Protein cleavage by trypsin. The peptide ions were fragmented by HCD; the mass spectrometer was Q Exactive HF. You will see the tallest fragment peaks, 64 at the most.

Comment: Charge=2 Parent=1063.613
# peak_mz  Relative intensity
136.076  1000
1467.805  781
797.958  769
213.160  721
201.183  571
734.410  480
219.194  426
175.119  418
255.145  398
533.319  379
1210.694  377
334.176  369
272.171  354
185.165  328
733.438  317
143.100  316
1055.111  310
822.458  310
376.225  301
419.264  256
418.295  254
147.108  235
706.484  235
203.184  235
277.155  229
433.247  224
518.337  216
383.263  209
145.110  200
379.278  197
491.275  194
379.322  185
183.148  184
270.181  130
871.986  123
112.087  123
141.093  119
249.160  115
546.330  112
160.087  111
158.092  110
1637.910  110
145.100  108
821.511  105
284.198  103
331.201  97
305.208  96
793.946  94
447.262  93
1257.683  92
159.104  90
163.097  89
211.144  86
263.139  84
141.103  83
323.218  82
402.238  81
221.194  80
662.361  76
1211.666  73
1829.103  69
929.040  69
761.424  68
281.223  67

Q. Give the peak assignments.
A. 175.119 (y1 +R), 706.484 (y3 +VK[iTRAQ8plex]), 821.511 (y4 +D), 1257.683 (y8), 1467.805 (y10 +PL), 734.410 (y10^2+), 1637.910 (y12 +GL), 213.160 (b2 +IV), 376.225 (b3 +Y), 546.330 (b5 +LG), 158.092 (y1-NH3), 185.165 (a2), 518.337 (a5), 1055.111 (parent-NH3^2+), 284.198 (internal-LGL), 334.176 (internal-YLG), 433.247 (internal-VYLG), 447.262 (internal-YLGL), 112.087 (Imm-R-NH3), 136.076 (Imm-Y)

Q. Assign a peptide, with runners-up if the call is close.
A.
1. IVYLGLPLFSSDDVK[iTRAQ8plex]R (0.99)